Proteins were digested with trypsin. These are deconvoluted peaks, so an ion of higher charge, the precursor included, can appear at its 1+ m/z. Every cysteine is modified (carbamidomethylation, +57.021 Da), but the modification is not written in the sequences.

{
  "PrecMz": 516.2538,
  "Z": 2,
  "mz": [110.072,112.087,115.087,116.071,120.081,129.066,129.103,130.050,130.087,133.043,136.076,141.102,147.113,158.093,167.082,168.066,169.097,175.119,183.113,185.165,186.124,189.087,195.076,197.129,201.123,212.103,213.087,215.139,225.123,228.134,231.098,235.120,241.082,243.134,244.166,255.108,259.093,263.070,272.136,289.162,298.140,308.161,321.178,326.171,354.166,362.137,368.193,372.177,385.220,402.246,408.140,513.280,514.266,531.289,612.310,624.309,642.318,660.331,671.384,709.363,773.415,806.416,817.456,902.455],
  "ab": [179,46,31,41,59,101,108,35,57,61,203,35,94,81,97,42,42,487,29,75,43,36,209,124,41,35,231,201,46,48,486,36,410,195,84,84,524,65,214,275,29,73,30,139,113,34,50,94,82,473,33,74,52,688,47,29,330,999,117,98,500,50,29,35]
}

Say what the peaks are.
175.119 → y1 +R
289.162 → y2 +N
402.246 → y3 +L
531.289 → y4 +E
660.331 → y5 +E
773.415 → y6 +I
902.455 → y7 +E
259.093 → b2 +EE
372.177 → b3 +I
158.093 → y1-NH3
272.136 → y2-NH3
385.220 → y3-NH3
513.280 → y4-H2O
514.266 → y4-NH3
642.318 → y5-H2O
241.082 → b2-H2O
354.166 → b3-H2O
231.098 → a2
215.139 → int. EI-CO
225.123 → int. EI-H2O
228.134 → int. LN
243.134 → int. EI
112.087 → imm. R-NH3

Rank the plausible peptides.
EEIEELNR
Confidence: confident

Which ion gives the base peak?
The peak at m/z 660.331 belongs to y5, i.e. the last 5 residues (EELNR), charge 1+.

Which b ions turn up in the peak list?
b2 and b3.

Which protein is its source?
Atypical kinase COQ8B, mitochondrial isoform X1 (LOC118263292, A0A9R0E769, Spodoptera frugiperda), residues 101 to 108.

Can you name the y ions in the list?
y1, y2, y3, y4, y5, y6 and y7.